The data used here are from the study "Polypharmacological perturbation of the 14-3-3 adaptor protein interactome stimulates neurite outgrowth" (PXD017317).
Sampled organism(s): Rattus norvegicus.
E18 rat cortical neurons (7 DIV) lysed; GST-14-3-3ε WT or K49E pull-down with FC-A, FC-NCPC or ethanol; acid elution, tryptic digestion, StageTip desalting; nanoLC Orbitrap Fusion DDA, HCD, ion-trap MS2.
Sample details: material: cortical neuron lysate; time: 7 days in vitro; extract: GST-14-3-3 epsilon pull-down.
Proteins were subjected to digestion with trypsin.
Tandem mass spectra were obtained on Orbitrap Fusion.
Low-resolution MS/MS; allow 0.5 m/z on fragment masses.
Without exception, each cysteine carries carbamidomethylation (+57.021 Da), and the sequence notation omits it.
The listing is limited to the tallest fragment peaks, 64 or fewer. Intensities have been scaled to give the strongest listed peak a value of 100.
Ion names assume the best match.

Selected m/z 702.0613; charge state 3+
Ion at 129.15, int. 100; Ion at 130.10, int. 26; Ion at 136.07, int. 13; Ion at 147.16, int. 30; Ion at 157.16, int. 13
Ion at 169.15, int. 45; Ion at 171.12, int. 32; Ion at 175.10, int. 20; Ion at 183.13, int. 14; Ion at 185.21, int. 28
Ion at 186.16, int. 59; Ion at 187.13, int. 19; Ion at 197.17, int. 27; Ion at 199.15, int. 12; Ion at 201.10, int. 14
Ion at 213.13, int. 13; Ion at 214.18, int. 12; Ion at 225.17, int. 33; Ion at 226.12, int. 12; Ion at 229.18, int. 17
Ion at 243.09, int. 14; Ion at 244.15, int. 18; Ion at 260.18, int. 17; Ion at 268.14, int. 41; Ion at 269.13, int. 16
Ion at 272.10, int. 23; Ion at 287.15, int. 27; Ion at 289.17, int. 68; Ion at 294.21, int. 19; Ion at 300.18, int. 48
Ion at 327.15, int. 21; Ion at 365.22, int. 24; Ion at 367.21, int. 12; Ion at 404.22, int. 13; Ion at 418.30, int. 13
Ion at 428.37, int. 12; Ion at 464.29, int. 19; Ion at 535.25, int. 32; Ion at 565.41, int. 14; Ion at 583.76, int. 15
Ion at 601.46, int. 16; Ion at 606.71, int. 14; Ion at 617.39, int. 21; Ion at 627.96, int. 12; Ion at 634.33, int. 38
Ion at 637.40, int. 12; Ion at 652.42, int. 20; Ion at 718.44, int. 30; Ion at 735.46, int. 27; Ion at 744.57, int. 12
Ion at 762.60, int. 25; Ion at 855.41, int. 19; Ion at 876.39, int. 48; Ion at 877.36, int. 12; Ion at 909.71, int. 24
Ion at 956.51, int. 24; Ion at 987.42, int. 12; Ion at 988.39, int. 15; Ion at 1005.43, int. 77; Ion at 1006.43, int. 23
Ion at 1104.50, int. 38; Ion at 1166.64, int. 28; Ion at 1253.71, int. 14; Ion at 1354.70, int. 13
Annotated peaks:
* 147.16 = y1 +K
* 260.18 = y2 +L
* 418.30 = y4 +SA
* 617.39 = y6 +AQ
* 718.44 = y7 +T
* 855.41 = y8 +H
* 428.37 = y8^2
* 956.51 = y9 +T
* 535.25 = y10^2 +I
* 1166.64 = y11 +P
* 583.76 = y11^2
* 1253.71 = y12 +S
* 1354.70 = y13 +T
* 909.71 = y18^2
* 606.71 = y18^3
* 186.16 = b2 +GK
* 287.15 = b3 +T
* 744.57 = b15^2
* 129.15 = y1-18
* 169.15 = b2-17
* 367.21 = b4-17
* 464.29 = b5-17
* 634.33 = b7-17
* 735.46 = b15-18^2
Top hit: GKTPPVAVTSPITHTAQSALK
Confidence: 0.99
Molecular formula: C93H158N26O29
Precursor mass error: -3.2 ppm
Intensity explained: 41%
Bond coverage: 13 of 20
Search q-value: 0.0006